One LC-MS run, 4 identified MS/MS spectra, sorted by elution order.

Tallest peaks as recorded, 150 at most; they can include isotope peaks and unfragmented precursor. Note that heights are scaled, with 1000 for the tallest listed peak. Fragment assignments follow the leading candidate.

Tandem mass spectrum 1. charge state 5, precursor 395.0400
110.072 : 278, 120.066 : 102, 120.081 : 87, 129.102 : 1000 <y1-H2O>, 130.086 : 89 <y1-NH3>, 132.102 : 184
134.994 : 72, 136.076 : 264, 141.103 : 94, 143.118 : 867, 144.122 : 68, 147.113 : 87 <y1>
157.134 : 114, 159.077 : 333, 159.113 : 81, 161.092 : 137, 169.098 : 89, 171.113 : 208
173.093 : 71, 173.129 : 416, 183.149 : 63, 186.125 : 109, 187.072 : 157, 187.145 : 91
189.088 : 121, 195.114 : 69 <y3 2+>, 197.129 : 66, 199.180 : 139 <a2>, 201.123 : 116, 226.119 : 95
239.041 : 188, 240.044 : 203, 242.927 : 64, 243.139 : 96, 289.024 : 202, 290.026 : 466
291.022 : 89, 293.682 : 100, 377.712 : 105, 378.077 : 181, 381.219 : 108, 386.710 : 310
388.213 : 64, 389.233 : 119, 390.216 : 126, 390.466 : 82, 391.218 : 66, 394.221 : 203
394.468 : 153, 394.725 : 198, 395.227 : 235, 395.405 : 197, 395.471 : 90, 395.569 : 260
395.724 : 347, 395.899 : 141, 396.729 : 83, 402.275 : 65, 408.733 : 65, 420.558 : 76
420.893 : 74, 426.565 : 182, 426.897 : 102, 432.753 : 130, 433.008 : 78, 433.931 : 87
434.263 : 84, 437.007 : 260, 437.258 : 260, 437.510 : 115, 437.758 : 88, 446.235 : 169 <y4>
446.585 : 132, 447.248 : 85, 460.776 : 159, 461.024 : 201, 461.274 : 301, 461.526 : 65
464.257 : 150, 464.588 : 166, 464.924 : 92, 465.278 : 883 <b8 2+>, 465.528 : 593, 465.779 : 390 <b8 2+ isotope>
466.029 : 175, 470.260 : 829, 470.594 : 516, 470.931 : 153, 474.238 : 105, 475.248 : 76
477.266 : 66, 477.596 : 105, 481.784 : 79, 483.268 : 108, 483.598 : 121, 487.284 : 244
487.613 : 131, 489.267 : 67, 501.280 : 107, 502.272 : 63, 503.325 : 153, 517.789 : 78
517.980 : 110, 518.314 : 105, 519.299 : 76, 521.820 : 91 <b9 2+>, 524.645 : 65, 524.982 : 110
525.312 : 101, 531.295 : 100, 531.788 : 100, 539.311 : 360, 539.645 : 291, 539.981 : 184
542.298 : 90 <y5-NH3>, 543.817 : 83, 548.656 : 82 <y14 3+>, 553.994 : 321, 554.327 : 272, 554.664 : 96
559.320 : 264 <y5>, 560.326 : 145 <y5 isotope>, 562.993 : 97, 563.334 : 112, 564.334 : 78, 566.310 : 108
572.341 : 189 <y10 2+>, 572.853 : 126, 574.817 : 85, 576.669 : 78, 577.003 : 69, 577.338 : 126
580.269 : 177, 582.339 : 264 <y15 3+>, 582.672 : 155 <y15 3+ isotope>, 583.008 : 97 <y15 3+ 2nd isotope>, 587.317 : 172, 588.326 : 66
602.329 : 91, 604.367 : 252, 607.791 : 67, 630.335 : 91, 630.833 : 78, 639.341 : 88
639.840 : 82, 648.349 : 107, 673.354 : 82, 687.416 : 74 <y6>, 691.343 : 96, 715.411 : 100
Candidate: ILTRTDKTLNKKLGQNK [highly likely]

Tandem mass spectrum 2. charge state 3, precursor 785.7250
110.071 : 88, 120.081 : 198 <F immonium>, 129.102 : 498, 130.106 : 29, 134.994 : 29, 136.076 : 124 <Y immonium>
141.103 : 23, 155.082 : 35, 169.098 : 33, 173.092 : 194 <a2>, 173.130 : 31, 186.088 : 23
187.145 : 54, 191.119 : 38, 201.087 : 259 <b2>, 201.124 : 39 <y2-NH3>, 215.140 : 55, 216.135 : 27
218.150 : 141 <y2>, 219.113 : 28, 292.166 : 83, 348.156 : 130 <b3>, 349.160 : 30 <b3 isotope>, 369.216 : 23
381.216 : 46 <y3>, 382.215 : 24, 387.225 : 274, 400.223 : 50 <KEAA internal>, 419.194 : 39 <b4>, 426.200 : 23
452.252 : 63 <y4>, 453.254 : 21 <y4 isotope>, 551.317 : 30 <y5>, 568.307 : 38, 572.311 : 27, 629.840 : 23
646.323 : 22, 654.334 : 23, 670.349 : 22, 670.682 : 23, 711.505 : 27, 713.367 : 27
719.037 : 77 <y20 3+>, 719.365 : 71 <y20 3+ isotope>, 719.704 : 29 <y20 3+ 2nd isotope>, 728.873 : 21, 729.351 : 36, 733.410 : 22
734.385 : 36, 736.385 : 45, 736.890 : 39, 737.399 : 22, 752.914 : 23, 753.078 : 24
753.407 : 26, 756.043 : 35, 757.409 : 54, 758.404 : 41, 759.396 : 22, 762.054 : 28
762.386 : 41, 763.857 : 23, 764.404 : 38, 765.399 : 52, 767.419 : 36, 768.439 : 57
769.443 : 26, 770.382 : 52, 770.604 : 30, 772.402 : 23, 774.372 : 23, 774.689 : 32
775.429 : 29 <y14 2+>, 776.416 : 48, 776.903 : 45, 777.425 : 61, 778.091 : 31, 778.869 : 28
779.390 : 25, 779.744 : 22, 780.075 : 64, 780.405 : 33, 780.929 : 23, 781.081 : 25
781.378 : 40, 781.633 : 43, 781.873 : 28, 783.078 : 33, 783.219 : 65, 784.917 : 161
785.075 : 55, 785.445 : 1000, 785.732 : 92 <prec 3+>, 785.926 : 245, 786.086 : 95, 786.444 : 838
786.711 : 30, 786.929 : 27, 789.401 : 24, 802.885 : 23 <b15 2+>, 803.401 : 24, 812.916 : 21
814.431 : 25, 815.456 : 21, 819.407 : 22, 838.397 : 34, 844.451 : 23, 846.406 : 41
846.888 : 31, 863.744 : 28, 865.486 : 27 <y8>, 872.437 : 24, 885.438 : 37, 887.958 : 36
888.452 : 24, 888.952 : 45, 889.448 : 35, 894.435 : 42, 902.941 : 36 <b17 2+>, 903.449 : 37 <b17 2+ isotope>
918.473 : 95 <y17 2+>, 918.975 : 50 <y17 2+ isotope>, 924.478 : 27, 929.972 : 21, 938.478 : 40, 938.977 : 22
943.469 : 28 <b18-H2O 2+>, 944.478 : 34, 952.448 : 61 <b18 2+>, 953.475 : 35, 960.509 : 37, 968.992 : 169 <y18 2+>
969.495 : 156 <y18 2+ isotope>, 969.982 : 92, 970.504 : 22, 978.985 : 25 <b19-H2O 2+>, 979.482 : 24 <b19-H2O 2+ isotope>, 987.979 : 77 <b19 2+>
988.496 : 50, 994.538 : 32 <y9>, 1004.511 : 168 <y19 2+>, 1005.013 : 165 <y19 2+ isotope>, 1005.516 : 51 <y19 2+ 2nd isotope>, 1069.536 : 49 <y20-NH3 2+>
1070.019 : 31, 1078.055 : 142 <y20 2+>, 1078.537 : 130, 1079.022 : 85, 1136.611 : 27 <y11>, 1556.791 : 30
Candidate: AEFATGNDRKEAAENSLVAYKA [almost certain]

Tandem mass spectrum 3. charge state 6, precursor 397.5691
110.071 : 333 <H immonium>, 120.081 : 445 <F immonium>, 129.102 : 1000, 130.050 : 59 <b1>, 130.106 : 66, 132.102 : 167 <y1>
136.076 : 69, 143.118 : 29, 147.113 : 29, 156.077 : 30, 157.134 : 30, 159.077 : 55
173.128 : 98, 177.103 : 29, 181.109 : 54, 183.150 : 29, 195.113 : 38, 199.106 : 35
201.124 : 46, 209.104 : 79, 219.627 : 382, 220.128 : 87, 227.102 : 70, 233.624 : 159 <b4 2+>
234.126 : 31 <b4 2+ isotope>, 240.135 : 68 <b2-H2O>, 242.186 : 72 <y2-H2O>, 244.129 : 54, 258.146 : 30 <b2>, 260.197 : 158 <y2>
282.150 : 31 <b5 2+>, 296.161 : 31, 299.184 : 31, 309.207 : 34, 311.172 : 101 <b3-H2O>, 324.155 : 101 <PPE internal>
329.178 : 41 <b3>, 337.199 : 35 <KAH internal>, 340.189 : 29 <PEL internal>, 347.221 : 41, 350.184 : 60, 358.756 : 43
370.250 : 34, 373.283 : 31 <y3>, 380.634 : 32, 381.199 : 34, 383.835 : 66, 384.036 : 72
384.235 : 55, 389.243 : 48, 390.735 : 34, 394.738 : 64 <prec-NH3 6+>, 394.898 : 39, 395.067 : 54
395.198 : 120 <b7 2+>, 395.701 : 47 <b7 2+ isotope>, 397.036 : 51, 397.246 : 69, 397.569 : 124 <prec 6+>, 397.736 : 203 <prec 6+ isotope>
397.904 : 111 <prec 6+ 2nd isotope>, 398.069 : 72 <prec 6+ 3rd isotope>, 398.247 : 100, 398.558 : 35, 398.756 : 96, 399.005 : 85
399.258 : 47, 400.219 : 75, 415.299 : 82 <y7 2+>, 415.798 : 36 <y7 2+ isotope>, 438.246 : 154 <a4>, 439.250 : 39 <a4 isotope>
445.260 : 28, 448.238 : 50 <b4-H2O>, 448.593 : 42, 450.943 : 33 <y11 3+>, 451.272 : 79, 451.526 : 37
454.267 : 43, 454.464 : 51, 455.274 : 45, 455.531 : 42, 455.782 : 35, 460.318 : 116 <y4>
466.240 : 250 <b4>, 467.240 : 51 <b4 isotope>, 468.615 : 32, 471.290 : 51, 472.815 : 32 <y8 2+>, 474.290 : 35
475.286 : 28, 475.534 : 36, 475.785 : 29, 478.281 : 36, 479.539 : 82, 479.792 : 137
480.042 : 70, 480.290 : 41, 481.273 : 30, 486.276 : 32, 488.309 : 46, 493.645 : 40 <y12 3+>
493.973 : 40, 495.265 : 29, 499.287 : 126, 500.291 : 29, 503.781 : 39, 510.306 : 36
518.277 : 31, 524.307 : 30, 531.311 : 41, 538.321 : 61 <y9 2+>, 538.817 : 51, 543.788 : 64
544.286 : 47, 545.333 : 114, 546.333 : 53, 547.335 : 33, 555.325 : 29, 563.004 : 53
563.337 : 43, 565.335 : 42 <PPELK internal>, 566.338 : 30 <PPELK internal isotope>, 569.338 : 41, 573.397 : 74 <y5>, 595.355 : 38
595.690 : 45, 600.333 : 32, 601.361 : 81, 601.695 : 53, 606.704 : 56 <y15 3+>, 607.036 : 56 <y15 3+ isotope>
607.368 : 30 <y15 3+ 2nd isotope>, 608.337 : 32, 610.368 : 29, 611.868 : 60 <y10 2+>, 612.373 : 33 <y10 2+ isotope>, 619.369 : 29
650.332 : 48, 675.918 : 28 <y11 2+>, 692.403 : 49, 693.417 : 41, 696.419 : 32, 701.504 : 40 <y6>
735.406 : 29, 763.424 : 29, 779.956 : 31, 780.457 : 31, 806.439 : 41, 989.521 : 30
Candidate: (+42.01)-SKAHPPELKKFMDKKLSLKL [almost certain]
Likely also present: KDGVVFGVEKL [z=3] - b2 244.129, y3 389.243, b4 400.219, y4 488.309, b5 499.287, y5 545.333, y6 692.403

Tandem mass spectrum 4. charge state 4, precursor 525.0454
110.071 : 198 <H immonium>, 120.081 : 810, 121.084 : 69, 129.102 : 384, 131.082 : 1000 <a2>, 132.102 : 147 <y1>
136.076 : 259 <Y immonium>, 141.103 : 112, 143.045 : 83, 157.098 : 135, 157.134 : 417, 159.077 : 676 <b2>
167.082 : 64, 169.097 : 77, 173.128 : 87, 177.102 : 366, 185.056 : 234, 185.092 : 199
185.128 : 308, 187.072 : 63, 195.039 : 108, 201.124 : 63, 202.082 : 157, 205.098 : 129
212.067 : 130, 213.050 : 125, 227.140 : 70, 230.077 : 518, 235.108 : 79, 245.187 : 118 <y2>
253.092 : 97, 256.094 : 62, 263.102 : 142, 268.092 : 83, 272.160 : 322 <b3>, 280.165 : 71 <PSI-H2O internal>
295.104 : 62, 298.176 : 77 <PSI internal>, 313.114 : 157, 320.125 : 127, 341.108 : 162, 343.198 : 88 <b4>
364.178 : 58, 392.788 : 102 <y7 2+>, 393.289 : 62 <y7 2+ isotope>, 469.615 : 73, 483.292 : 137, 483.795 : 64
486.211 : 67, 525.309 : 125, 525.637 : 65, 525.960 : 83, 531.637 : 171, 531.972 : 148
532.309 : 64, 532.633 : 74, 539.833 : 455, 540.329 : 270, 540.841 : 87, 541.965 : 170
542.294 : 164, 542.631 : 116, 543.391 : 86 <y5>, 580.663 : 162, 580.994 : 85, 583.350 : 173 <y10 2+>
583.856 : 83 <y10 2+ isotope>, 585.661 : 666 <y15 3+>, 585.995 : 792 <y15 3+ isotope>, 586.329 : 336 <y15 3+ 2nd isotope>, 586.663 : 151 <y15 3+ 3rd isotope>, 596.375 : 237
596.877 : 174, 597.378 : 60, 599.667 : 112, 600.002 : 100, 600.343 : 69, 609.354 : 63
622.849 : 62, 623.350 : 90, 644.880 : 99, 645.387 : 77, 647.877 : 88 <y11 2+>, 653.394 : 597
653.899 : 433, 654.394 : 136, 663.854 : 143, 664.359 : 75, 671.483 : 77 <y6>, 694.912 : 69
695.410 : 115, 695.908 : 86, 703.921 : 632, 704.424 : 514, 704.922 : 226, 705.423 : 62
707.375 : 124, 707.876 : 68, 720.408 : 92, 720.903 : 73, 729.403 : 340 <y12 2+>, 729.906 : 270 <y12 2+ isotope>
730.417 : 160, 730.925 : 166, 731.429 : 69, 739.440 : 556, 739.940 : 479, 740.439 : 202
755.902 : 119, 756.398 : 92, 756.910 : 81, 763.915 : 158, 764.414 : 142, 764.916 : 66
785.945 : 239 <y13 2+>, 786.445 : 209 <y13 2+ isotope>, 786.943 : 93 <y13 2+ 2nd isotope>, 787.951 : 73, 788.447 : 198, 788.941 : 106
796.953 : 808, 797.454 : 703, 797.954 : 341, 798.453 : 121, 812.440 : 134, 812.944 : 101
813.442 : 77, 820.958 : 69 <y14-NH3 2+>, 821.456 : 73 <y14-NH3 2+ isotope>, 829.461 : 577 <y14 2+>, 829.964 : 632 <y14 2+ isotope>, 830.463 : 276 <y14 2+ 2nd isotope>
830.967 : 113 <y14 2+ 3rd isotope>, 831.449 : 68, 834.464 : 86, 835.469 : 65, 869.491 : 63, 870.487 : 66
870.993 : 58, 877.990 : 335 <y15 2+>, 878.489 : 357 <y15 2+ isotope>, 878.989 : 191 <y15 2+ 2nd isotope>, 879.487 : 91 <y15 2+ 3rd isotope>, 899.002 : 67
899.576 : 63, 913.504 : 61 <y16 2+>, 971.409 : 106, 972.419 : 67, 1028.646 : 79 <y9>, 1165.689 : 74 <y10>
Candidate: SALAPSIYEHEDIKKGILL [almost certain]

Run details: The study covers Escherichia coli and Homo sapiens. Was there a digestion step? No, the peptides were measured without protease treatment. Fragmentation was carried out by HCD, with Orbitrap Exploris 480 as the instrument.